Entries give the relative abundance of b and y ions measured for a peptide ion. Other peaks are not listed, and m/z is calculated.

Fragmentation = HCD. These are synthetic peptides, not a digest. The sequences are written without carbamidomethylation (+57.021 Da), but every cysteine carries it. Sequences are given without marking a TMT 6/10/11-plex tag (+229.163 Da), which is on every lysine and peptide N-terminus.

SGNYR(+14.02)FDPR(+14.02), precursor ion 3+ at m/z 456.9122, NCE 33
189.13|11.0% [y1]
286.19|100.0% [y2]
411.23|2.0% [b5^2]
488.27|2.0% [b3]
542.27|86.0% [b7^2]
651.33|1.0% [b4]

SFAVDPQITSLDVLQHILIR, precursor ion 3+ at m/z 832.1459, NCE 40
175.12|8.0% [y1]
288.20|3.0% [y2]
317.20|5.0% [b1]
326.22|1.0% [y5^2]
401.29|6.0% [y3]
464.27|9.0% [b2]
514.37|5.0% [y4]
535.31|28.0% [b3]
634.38|23.0% [b4]
651.43|10.0% [y5]
749.40|100.0% [b5]
779.49|9.0% [y6]
846.46|4.0% [b6]
892.57|10.0% [y7]
974.51|21.0% [b7]
991.64|13.0% [y8]
1087.60|3.0% [b8]
1089.62|2.0% [y19^2]
1106.67|14.0% [y9]
1219.75|6.0% [y10]
1306.78|10.0% [y11]
1407.83|14.0% [y12]
1520.92|3.0% [y13]

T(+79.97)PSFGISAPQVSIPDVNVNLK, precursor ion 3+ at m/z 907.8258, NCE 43
376.28|99.0% [y1]
411.18|100.0% [b1]
489.36|44.0% [y2]
595.27|9.0% [b3]
603.40|74.0% [y3]
702.47|21.0% [y4]
742.34|13.0% [b4]
799.36|33.0% [b5]
816.51|23.0% [y5]
912.44|11.0% [b6]
915.58|17.0% [y6]
999.47|8.0% [b7]
1030.61|6.0% [y7]
1070.51|17.0% [b8]
1127.66|55.0% [y8]